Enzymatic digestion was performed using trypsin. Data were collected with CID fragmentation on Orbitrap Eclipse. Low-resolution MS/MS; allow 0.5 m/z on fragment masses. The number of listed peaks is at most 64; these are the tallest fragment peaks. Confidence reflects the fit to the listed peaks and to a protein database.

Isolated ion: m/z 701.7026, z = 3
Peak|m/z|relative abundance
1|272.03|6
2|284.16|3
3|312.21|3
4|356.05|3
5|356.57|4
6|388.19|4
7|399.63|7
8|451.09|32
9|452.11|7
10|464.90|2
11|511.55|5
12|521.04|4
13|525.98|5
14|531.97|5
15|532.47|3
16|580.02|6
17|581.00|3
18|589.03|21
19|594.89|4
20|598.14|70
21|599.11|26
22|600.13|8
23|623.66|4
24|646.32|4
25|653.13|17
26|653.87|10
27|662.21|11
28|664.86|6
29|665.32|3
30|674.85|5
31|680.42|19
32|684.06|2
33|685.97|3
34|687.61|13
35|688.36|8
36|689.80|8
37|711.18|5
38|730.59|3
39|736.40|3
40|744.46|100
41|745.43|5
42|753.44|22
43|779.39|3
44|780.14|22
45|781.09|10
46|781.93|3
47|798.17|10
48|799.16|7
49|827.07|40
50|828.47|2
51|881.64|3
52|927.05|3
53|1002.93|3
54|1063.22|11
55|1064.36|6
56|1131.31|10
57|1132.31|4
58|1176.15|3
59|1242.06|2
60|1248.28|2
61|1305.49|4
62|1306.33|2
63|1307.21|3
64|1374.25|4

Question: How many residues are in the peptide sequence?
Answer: It has 14 residues.

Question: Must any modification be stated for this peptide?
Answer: Yes, the peptide is modified: a TMTpro tag on the N-terminus, oxidation on M1, oxidation on M13 and a TMTpro tag on K14.

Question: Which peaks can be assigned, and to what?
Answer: y1 = 451.09; y2 = 598.14; y3 2+ = 356.05; y4 = 798.17; y4 2+ = 399.63; y9 2+ = 662.21; b4 = 665.32; b5 = 780.14; b8 = 1063.22; b9 2+ = 589.03; b12 2+ = 753.44; b13 2+ = 827.07; b11-H2O 2+ = 687.61; b12-H2O 2+ = 744.46; b10 2+ or y9-H2O 2+ = 653.13; y2 13C = 599.11; b5 13C = 781.09; y4 13C = 799.16; b8 13C = 1064.36

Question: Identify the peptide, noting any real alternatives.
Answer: [+304.2071]-M[+15.9949]AAADPGELESIM[+15.9949]K[+304.2071] - 0.99

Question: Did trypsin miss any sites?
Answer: None present.

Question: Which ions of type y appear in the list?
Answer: y1, y2, y3, y4 and y9.